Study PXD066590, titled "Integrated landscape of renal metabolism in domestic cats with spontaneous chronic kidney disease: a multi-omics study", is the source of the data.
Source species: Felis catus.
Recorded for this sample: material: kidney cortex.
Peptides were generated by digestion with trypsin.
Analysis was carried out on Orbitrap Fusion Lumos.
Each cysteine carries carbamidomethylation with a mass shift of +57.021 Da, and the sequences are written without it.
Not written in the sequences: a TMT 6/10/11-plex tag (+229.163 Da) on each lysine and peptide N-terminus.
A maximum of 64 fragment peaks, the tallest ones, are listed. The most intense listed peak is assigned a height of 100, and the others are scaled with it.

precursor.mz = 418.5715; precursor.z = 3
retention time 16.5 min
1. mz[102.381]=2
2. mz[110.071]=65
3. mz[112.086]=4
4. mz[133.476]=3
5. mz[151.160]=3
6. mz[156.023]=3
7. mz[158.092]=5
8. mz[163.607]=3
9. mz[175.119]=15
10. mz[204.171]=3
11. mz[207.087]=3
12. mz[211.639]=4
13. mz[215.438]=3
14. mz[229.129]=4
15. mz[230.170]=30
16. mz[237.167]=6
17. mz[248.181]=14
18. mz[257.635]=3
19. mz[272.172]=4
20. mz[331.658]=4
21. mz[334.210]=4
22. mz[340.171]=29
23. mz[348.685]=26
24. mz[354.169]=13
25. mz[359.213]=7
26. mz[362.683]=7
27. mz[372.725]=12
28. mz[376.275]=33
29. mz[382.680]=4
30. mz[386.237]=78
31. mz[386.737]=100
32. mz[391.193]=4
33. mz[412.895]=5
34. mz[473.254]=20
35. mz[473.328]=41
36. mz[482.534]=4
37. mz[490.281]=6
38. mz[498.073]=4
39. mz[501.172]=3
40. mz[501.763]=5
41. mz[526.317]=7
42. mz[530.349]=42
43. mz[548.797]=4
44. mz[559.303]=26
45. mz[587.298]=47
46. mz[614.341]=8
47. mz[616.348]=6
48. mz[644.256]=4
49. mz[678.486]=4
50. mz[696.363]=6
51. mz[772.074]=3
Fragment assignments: 376.275: y1+; 473.328: y2+; 237.167: y2++; 530.349: y3+; 334.210: y4++; 359.213: b1+; 473.254: b2+; 587.298: b3+; 362.683: b4++; 391.193: b5++; 354.169: b4-NH3++; 382.680: b5-NH3++; 559.303: a3+; 412.895: p-NH3+++; 110.071: H immonium; 230.170: tag ion
Proposed peptides:
1. ENNHGPK (99%)
Elemental formula: C48[13C]8H90N14[15N]2O16 | Calculated mass: 1252.6930 Da | Precursor mass error: -0.2 ppm | Bonds covered: 6 of 6 | Protein match: C2 domain-containing protein (MYOF, A0ABI7XJ63) | Organism: Felis catus | Stretches of unproven order: none